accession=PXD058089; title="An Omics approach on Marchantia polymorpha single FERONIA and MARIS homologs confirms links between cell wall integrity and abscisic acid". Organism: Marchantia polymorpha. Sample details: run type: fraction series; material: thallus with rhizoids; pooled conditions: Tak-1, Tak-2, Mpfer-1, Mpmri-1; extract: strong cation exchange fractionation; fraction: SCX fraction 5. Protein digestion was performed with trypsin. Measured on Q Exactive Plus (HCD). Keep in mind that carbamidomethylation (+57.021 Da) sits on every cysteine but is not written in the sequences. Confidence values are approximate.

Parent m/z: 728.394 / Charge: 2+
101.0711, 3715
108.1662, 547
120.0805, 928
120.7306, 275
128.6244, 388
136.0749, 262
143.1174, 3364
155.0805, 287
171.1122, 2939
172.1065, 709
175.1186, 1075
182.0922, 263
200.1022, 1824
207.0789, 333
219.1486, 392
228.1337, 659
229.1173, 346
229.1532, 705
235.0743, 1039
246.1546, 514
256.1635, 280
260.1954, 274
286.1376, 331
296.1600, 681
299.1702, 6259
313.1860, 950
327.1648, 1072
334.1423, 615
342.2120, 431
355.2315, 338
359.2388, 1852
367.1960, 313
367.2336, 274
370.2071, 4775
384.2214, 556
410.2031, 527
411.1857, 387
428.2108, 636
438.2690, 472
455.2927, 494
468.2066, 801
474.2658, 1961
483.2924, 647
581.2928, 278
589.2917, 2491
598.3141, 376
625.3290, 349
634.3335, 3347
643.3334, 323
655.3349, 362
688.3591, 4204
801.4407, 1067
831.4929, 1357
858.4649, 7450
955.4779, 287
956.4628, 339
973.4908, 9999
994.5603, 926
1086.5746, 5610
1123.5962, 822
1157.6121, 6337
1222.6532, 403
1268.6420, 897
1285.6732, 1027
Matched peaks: 973.49 y9 | 858.46 y8 | 1157.61 y11 | 299.17 b3 | 1086.57 y10 | 370.21 b4 | 688.36 y6 | 101.07 imm. Q | 143.12 a2 | 634.33 y12-H2O(2+) | 171.11 b2 | 589.29 y5 | 474.27 y4 | 359.24 y3 | 200.10 int QA | 175.12 y1 | 801.44 y7 | 1285.67 y12 | 313.19 int QAL | 1268.64 y12-NH3 | 172.11 int QA-CO | 228.13 int VQ | 483.29 b5 | 428.21 int QALD | 246.15 y2 | 455.29 a5 | 342.21 y3-NH3 | 598.31 b6 | 655.33 b7 | 229.12 int LD | 956.46 y9-NH3 | 286.14 int LDG | 643.33 y12(2+) | 955.48 y9-H2O | 581.29 b6-NH3
Shortlist:
1. AVQALDGLVDDLAR, 99%
Modified residues: none
Share of listed intensity explained: 83%
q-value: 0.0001
Source protein: protein-histidine N-methyltransferase (Mp_7g19620, A0AAF6C1H8)
Protein positions: 26-39
Neutral mass: 1454.773 Da
Probably mixed in: M(ox)SVEYPDVLFLK/2 at m/z 728.87, with 235.07 b2 | 260.20 y2 | 334.14 b3 | 831.49 y7 | 994.56 y8 | 1123.60 y9